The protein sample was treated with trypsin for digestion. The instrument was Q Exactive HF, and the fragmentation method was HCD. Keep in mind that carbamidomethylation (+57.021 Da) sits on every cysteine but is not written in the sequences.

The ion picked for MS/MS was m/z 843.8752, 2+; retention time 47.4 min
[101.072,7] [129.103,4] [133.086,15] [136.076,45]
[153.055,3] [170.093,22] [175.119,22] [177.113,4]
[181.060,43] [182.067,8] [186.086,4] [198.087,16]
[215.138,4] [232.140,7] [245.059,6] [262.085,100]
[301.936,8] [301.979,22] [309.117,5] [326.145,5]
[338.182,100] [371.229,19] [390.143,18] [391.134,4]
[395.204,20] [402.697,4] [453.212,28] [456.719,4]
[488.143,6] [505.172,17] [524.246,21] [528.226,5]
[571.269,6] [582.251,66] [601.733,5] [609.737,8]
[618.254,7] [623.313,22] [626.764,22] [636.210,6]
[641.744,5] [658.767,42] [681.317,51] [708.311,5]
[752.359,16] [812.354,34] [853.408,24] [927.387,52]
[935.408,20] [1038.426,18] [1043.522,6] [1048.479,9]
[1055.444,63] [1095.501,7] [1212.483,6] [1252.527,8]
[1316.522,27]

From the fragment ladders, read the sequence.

The neutral mass calculated from the precursor m/z 843.8752 and charge 2+ is 1685.736 Da.

For the y series, read from the C-terminus and start from water plus a proton (19.018):
y1 175.119: +156.101 = R
y2 338.182: +163.063 = Y
y3 453.212: +115.030 = D
y4 582.251: +129.039 = E
y5 681.317: +99.066 = V
y6 812.354: +131.037 = M
y7 927.387: +115.033 = D
y8 1055.444: +128.057 = Q
y10 1316.522: +261.078 = maybe C(+57.02) + T, or M(+15.99) + N; order not shown
Final y -> MH+: 370.22 = an unassigned stretch

Result: {370.22}{261.078}QDMVEDYR, incomplete where a mass is shown.

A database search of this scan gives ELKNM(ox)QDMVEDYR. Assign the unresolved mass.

Gap 370.22 -> ELK (370.222)
Gap 261.078 -> NM(ox) (261.078)
Whole peptide: calculated 1685.739 Da, measured 1685.736.

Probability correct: 99%
Peak labels:
ion	m/z
y2+	338.182
internal NM(ox)	262.085
y4+	582.251
y8+	1055.444
y7+	927.387
y5+	681.317
Y immonium	136.076
y10++	658.767
y6+	812.354
y3+	453.212
y10+	1316.522
y10-CH4SO++	626.764
y1+	175.119
b3+	371.229
internal NM(ox)Q	390.143
y8-NH3+	1038.426
internal NM(ox)QD	505.172
y10-CH4SO+	1252.527
Q immonium	101.072
y8++	528.226
a2+	215.138